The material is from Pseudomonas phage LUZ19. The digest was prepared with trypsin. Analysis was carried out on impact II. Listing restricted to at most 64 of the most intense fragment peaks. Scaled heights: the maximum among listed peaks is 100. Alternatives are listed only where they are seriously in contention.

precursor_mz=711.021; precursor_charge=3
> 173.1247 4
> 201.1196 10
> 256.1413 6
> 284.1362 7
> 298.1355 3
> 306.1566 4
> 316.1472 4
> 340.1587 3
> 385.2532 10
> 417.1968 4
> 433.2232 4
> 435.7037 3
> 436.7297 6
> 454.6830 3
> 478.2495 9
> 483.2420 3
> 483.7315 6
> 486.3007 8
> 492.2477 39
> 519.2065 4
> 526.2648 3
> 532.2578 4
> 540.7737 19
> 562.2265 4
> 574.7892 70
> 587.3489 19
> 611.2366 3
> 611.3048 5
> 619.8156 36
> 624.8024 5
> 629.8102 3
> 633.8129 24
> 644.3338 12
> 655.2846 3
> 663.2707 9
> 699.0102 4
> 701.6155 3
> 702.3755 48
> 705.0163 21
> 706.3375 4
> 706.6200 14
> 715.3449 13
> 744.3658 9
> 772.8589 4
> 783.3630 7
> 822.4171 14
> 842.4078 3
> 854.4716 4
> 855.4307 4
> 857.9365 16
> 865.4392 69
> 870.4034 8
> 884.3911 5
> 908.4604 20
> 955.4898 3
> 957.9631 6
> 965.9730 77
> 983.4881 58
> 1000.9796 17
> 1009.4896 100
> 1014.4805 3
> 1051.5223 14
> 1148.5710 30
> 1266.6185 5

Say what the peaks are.
y3 +PLR at 385.25, y4 +T at 486.30, y5 +T at 587.35, y6 +D at 702.38, y7 +Y at 865.44, y7(2+) at 433.22, y8 +W at 1051.52, y8(2+) at 526.26, y9 +P at 1148.57, y9(2+) at 574.79, y12(2+) +PNQ at 744.37, y13(2+) +R at 822.42, y14(2+) +A at 857.94, y15(2+) +T at 908.46, y16(2+) +D at 965.97, y17(2+) +S at 1009.49, b3 +ISD at 316.15, b4 +T at 417.20, b6 +AR at 644.33, b8 +PN at 855.43, b9 +Q at 983.49, b9(2+) at 492.25, b10(2+) +P at 540.77, b11 +W at 1266.62, b11(2+) at 633.81, b12(2+) +Y at 715.34, b13(2+) +D at 772.86, y10-H2O(2+) at 629.81, y17-NH3(2+) at 1000.98, b3-H2O at 298.14, b9-H2O(2+) at 483.24, b9-NH3(2+) at 483.73, b10-NH3(2+) at 532.26, b11-H2O(2+) at 624.80, b12-H2O(2+) at 706.34, a9 at 955.49, p-H2O(3+) at 705.02, internal PW at 284.14, internal PNQ at 340.16, internal PWYD at 562.23

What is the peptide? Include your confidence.
ISDTARPNQPWYDTTPLR
Probability: 0.99

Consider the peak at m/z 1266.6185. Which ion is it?
Ion b11 is the peak at m/z 1266.6185: the first 11 residues (ISDTARPNQPW), charge 1+.

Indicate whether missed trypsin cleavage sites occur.
The peptide contains none.